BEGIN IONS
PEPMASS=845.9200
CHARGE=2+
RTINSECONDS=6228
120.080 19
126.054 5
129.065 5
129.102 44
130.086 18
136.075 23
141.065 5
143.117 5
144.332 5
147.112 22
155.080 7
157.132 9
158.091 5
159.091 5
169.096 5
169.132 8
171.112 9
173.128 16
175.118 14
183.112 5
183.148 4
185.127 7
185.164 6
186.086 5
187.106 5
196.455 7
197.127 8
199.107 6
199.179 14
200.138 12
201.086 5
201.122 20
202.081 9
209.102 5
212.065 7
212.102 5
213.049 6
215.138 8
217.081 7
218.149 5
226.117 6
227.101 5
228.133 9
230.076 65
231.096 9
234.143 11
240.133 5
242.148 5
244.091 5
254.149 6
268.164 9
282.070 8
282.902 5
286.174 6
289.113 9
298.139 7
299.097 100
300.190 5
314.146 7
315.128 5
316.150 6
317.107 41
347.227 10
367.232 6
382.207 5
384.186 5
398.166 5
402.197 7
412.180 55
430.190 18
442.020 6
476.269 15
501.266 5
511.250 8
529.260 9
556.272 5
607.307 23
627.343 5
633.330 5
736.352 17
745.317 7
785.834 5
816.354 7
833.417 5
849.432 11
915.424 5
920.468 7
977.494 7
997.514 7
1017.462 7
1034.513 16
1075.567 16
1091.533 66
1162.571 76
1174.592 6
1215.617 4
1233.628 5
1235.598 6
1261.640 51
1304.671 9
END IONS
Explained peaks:
y1: 147.11
y2: 234.14
y3: 347.23
y4: 476.27
y5: 607.31
y6: 736.35
y7: 849.43
y8: 920.47
y9: 977.49
y10: 1034.51
y11: 1091.53
y12: 1162.57
y13: 1261.64
b2: 230.08
b3: 317.11
b4: 430.19
b5: 529.26
y1-H2O: 129.10
y1-NH3: 130.09
b2-H2O: 212.07
b2-NH3: 213.05
b3-H2O: 299.10
b4-H2O: 412.18
b5-H2O: 511.25
a2: 202.08
a3: 289.11
a4: 402.20
a5: 501.27
AG internal: 129.07
VA-CO internal: 143.12
AI-CO internal: 157.13
VA internal: 171.11
SI-CO internal: 173.13
SI-H2O internal: 183.11
AI internal: 185.13
AGG internal: 186.09
SI internal: 201.12
VAG internal: 228.13
GAI internal: 242.15
DSI-H2O internal: 298.14
SIV internal: 300.19
DSI internal: 316.15
Assignment: NDSIVAGGGAIEMELSK
Confidence: 99%
Lower-ranked matches: -
Modified residues: none | Molecular formula: C70H119N19O27S | Precursor error: +0.6 ppm | Cleavages seen: 15 of 16 | Organism: Sparus aurata | Measured neutral mass: 1689.825 Da | Residues whose order the peaks leave open: N1-D2

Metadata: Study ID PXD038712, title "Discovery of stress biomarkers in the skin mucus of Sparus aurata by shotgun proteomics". The sample comes from Sparus aurata. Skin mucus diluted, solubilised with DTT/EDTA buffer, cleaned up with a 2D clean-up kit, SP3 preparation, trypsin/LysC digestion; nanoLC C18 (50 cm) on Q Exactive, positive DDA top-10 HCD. Sample conditions: material: skin mucus; treatment: hypoxia. Enzymatic digestion was performed using trypsin. Acquired on Q Exactive.